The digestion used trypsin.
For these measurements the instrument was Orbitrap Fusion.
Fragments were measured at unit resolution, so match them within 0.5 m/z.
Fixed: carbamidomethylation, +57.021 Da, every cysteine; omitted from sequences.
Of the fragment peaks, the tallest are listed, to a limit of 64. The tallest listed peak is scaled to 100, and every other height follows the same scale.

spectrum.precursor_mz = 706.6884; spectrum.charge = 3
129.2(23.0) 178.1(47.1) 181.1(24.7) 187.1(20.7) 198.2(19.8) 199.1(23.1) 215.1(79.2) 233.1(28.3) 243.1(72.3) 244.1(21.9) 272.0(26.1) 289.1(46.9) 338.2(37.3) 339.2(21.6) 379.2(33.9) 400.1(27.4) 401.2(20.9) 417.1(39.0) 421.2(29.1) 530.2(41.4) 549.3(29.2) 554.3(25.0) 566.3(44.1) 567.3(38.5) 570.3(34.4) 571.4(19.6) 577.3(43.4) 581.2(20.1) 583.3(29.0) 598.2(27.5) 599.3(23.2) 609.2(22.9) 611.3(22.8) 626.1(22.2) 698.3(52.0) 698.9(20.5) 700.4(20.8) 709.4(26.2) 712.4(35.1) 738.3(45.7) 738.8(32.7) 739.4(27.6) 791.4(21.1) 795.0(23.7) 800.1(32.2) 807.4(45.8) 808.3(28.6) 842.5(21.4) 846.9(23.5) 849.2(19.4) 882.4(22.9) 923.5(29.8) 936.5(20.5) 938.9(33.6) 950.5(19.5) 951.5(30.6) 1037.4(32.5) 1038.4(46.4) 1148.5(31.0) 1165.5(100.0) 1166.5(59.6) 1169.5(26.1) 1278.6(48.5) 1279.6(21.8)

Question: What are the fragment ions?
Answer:
- y2, 338.2
- y4, 566.3
- y6, 807.4
- y8, 1037.4
- y9, 1165.5
- y9²⁺, 583.3
- y10, 1278.6
- y13²⁺, 846.9
- y15²⁺, 938.9
- y15³⁺, 626.1
- b2, 243.1
- y4-NH3, 549.3
- a2, 215.1
- y6+i, 808.3
- y9+i, 1166.5
- y10+i, 1279.6

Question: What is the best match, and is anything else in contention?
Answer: IELAFEHIQDDQIVEYR, 0.99

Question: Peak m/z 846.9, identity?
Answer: m/z: 846.9 | Ion: y13²⁺ | Description: the last 13 residues (FEHIQDDQIVEYR), charge 2+

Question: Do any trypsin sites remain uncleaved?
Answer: No site was missed.